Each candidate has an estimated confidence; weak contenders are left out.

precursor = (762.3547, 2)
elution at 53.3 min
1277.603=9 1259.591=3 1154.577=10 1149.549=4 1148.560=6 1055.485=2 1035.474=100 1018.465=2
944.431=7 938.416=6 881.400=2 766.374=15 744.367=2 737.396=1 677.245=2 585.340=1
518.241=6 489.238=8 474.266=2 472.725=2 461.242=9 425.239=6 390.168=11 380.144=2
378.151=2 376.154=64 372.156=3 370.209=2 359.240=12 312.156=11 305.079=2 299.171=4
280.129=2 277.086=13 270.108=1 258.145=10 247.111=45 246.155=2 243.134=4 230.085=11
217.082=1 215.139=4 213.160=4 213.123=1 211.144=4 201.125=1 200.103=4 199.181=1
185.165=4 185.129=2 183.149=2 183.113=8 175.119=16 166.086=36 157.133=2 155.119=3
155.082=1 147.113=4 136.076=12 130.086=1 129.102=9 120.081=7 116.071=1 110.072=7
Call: VM[Oxidation]ELPGDYEDLAR - secure
Mods: oxidation on M2; Theoretical neutral mass: 1522.6974 Da; Precursor mass error: -1.6 ppm; Protein: Adenylosuccinate synthetase (purA, Q1D936); Location: 360-372; Taxon: Myxococcus xanthus; Neutral mass: 1522.695 Da; Order not shown by the fragments: V1-M2, Y8-E9
Fragment assignments:
1277.603=9 [y11] 1259.591=3 [y11-H2O] 1154.577=10 [none] 1149.549=4 [none] 1148.560=6 [y10] 1055.485=2 [none] 1035.474=100 [y9] 1018.465=2 [none]
944.431=7 [none] 938.416=6 [y8] 881.400=2 [y7] 766.374=15 [y6] 744.367=2 [none] 737.396=1 [none] 677.245=2 [PGDYED internal] 585.340=1 [none]
518.241=6 [y9²⁺] 489.238=8 [b4] 474.266=2 [y4] 472.725=2 [none] 461.242=9 [a4] 425.239=6 [b4-CH4SO] 390.168=11 [M[Oxidation]EL internal] 380.144=2 [none]
378.151=2 [none] 376.154=64 [b3] 372.156=3 [M[Oxidation]EL-H2O internal] 370.209=2 [none] 359.240=12 [y3] 312.156=11 [b3-CH4SO] 305.079=2 [none] 299.171=4 [none]
280.129=2 [none] 277.086=13 [M[Oxidation]E internal] 270.108=1 [PGD internal] 258.145=10 [none] 247.111=45 [b2] 246.155=2 [y2] 243.134=4 [EL internal] 230.085=11 [none]
217.082=1 [none] 215.139=4 [EL-CO internal] 213.160=4 [none] 213.123=1 [none] 211.144=4 [LP internal] 201.125=1 [none] 200.103=4 [none] 199.181=1 [none]
185.165=4 [none] 185.129=2 [LA internal] 183.149=2 [LP-CO internal] 183.113=8 [b2-CH4SO] 175.119=16 [y1] 166.086=36 [none] 157.133=2 [LA-CO internal] 155.119=3 [none]
155.082=1 [PG internal] 147.113=4 [none] 136.076=12 [Y immonium] 130.086=1 [none] 129.102=9 [none] 120.081=7 [none] 116.071=1 [none] 110.072=7 [none]

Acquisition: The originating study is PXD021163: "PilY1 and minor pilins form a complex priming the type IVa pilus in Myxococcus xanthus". The sample comes from Myxococcus xanthus DK 1622. The sample: strain: DK1622 derivative. The digest was prepared with trypsin. Acquired on Q Exactive.